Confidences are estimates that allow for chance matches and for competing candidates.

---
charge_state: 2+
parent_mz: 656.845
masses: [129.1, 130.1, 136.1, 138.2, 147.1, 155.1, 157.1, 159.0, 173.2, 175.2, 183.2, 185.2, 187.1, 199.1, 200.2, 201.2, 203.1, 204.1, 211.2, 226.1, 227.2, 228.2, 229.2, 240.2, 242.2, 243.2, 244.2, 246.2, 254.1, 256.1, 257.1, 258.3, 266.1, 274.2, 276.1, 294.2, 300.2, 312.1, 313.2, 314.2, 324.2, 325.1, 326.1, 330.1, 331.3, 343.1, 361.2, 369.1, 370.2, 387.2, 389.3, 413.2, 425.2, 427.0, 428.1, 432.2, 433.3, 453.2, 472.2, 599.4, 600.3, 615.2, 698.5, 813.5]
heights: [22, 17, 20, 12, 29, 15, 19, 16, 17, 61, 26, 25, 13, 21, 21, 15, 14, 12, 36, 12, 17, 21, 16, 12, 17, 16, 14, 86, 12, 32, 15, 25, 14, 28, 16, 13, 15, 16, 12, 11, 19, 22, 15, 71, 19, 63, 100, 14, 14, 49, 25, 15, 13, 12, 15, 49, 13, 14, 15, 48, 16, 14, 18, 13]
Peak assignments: 147.1 is y1; 276.1 is y2; 389.3 is y3; 599.4 is y5; 698.5 is y6; 813.5 is y7; 183.2 is b2; 330.1 is b3; 387.2 is b4; 615.2 is b6; 129.1 is y1-H2O; 312.1 is b3-H2O; 369.1 is b4-H2O; 370.2 is b4-NH3; 155.1 is a2; 472.2 is a5; 600.3 is y5+i
Best hit: [Gln->pyro-Glu]-QAM[Oxidation]GLDVPIIEK (99%)
Modifications: cyclisation to pyroglutamate on the N-terminus and oxidation on M3 | Matched intensity: 28% | Bond coverage: 9 of 11 | Source protein: Phosphatidylinositide phosphatase SAC2 (Inpp5f, Q8CDA1) | Protein's organism: Mus musculus | Observed mass: 1311.675 Da

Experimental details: The sample analysed here came from Mus musculus. Spectra were acquired on Orbitrap Fusion Lumos. Expect fragment mass errors of up to 0.5 m/z.